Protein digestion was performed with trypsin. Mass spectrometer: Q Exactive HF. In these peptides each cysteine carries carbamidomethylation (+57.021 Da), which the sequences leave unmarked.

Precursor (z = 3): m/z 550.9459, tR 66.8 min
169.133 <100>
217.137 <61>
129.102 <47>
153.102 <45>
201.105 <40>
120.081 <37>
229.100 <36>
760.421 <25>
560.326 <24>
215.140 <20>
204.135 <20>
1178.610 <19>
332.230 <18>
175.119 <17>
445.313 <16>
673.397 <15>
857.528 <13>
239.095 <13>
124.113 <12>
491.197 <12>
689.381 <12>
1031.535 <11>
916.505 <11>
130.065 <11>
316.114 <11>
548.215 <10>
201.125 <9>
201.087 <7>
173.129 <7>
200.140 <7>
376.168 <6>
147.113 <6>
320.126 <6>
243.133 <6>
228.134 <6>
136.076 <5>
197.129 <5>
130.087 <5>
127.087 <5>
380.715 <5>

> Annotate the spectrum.
147.113 y1, 204.135 y2, 332.230 y3, 445.313 y4, 689.381 y6, 760.421 y7, 380.715 y7²⁺, 916.505 y9, 1031.535 y10, 1178.610 y11, 129.102 y1-H2O, 130.087 y1-NH3, 217.137 a2, 228.134 int GVA, 316.114 int AED, 320.126 int FDG, 376.168 int PMF, 491.197 int PMFD, 548.215 int PMFDG, 120.081 Imm-F

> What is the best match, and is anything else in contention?
LMPMFDGVAEDIKGK [0.99]

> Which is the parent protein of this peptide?
Thioredoxin domain-containing protein (DPMN_031692, A0A9D4M3L0), residues 61 to 75 (shared; other genes: 1).

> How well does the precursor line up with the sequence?
The m/z should be 550.9458 in theory, so the error is +0.1 ppm.